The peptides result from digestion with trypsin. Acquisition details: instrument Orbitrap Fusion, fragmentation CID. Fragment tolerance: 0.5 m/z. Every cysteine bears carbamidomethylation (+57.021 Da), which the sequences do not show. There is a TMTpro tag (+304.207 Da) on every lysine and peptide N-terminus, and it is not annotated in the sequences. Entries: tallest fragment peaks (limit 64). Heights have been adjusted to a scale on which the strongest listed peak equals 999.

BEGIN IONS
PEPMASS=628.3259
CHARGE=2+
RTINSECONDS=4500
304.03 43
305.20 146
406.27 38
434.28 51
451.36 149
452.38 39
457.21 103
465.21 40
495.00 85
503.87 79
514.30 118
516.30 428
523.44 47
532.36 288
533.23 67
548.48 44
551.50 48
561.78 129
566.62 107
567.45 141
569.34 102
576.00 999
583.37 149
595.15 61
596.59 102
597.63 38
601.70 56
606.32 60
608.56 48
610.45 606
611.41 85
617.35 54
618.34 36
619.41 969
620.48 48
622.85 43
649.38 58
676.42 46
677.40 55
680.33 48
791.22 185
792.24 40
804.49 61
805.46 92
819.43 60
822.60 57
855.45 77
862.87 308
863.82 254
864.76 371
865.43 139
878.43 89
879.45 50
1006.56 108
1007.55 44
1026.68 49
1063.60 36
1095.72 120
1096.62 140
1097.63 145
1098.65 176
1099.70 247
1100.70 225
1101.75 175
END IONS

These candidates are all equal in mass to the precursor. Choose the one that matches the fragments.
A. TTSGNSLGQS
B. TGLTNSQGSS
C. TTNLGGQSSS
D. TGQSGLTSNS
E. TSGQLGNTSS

B = TGLTNSQGSS.

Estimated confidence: almost certain, 98%
Assigned peaks: 406.27 is b1+, 465.21 is y5+, 576.00 is b3+, 619.41 is precursor-H2O++, 649.38 is a4+, 677.40 is b4+, 791.22 is b5+, 792.24 is b5+ M+1, 878.43 is b6+, 879.45 is b6+ M+1, 1006.56 is b7+, 1007.55 is b7+ M+1